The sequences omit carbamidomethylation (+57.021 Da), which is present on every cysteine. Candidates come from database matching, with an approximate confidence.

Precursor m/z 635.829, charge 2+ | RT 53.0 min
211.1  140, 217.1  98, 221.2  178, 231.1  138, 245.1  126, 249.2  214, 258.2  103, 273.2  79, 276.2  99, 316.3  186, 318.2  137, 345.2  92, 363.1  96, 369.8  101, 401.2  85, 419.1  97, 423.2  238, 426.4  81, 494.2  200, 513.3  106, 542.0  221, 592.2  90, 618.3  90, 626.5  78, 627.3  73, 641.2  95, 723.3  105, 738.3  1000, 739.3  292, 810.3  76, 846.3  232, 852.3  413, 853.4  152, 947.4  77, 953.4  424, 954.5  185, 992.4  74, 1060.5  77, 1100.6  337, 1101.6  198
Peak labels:
738.3  y(6)
953.4  y(8)
852.3  y(7)
1100.6  y(9)
739.3  y(6) isotope
423.2  y(3)
494.2  y(4)
1101.6  y(9) isotope
954.5  y(8) isotope
853.4  y(7) isotope
318.2  b(3)
258.2  y(2)-18
369.8  y(6)^2
276.2  y(2)
419.1  b(4)
641.2  y(5)
401.2  b(4)-18
Leading candidate: GIFTNPFAFEK
Match probability: 99%
Mods: none | Share of listed intensity explained: 60% | Protein match: Probable tRNA-dihydrouridine synthase 2 (dus2, O31546) | Precursor neutral mass: 1269.643 Da | Order taken from the database: G1-I2, E10-K11

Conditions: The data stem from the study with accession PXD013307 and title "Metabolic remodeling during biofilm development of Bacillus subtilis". The sample derives from Bacillus subtilis subsp. subtilis NCIB 3610 = ATCC 6051 = DSM 10. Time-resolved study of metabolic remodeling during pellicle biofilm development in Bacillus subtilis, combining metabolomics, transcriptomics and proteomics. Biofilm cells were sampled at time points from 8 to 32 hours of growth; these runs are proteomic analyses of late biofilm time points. Protein digestion was performed with trypsin. Fragmented by HCD. Expect fragment mass errors of up to 0.5 m/z.